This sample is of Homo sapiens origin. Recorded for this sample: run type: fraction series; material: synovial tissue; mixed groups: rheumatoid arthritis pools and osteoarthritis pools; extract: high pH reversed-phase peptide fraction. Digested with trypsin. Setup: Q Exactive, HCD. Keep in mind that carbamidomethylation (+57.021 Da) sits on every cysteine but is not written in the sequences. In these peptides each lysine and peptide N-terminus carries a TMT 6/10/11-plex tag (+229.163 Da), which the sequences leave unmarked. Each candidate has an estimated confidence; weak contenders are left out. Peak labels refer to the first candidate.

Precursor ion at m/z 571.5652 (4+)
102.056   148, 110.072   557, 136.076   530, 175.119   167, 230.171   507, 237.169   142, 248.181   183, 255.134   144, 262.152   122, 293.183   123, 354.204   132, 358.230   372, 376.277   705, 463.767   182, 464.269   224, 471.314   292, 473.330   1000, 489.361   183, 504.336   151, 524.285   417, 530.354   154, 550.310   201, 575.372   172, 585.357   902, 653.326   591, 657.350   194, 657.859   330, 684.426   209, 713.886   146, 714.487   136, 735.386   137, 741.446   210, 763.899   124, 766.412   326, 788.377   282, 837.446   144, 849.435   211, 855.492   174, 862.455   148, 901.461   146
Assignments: 376.277 y1, 110.072 immonium H, 136.076 immonium Y, 230.171 tag ion, 766.412 y11-NH3++, 849.435 b5, 575.372 y3, 504.336 y2, 102.056 immonium E, 735.386 b4
Candidate peptides: {"VYNENLVHMIEHAQK": "90%"}
PTMs: only the fixed ones
Molecular formula: C96[13C]8H165N25[15N]2O28S
Calculated monoisotopic mass: 2282.2247 Da
Precursor error: +3.1 ppm
Matched intensity: 31%
Backbone bonds with an ion: 5 of 14
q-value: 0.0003
Protein: Pre-mRNA-splicing factor SPF27 (BCAS2, O75934)
Residues: 137-151
Protein's organism: Homo sapiens
Observed mass: 2282.232 Da